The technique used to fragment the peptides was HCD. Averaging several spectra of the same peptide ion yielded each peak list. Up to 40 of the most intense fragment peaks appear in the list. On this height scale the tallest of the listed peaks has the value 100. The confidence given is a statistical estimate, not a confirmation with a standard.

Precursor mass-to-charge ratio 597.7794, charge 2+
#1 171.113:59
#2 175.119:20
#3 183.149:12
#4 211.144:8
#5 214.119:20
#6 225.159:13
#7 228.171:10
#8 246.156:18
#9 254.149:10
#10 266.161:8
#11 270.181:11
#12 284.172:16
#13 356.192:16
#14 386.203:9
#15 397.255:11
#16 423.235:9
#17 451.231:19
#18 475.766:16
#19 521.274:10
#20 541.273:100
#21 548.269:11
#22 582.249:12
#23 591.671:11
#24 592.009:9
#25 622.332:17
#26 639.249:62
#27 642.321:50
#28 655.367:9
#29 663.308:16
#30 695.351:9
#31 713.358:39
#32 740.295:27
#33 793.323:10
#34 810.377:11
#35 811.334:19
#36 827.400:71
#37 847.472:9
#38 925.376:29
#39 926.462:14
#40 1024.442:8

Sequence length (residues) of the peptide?
The peptide has 11 residues.

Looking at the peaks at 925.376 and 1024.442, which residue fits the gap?
gap=99.066; residue=valine (V); residue mass=99.068

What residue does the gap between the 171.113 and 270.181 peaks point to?
Peak-to-peak difference 99.068; matches valine (V), residue mass 99.068.

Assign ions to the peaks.
541.273 (y5-H3PO4); 827.400 (y8-H3PO4); 639.249 (y5); 171.113 (b2); 642.321 (y6-H3PO4); 713.358 (y7-H3PO4); 925.376 (y8); 740.295 (y6); 175.119 (y1); 214.119 (int VN); 811.334 (y7); 246.156 (y2); 356.192 (int AVNA); 926.462 (y9-H3PO4); 270.181 (b3); 793.323 (y7-H2O); 386.203 (int VNAT); 1024.442 (y9)

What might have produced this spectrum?
VAVNATPES(ph)AR
Confidence: 99%

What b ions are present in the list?
b2 and b3.

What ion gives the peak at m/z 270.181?
m/z 270.181: b3, the first 3 residues (VAV), charge 1+.

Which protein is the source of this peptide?
Deoxyribose-phosphate aldolase (deoC, P0A6L0), residues 173 to 183.